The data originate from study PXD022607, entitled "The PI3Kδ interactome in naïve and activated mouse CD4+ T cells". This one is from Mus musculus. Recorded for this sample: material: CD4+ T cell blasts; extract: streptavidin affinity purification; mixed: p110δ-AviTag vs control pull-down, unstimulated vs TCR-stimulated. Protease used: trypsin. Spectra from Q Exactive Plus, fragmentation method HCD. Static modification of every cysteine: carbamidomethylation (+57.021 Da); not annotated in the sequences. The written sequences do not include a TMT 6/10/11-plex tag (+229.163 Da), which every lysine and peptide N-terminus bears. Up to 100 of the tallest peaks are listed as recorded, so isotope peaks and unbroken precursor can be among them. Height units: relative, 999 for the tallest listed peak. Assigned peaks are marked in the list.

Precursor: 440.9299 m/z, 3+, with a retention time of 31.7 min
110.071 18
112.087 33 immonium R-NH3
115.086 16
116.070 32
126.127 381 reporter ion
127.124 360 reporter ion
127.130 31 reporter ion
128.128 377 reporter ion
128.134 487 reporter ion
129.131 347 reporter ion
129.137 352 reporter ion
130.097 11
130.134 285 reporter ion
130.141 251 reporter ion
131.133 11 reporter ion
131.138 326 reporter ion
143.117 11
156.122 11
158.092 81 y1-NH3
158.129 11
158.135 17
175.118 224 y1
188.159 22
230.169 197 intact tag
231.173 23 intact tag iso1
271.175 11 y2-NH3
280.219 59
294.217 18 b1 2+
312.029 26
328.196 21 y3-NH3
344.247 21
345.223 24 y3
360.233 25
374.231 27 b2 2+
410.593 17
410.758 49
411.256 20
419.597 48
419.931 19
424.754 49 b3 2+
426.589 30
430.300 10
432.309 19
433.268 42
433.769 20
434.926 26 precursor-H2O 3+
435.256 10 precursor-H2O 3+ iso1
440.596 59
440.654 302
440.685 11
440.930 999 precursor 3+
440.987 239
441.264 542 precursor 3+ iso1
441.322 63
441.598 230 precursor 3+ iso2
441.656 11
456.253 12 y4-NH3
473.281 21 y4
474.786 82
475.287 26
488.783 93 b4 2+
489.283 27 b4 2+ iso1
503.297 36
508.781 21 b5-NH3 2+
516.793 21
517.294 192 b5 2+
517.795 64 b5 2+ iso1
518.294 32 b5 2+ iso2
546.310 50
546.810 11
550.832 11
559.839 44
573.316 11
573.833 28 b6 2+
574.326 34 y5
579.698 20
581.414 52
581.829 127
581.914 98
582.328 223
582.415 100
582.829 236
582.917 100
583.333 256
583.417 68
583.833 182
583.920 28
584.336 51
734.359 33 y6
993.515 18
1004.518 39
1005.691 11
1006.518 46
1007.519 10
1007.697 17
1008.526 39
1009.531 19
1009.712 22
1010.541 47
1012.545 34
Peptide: KCTQGLR
Match probability: 99%
Elemental formula: C50[13C]8H103N15[15N]2O15S | Calculated monoisotopic mass: 1319.7749 Da | Error: -5.3 ppm | Matched intensity: 65% | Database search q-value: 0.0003 | Protein: Dedicator of cytokinesis protein 2 (Dock2, Q8C3J5) | Neutral mass: 1319.768 Da | Order not fixed by the main ion series: none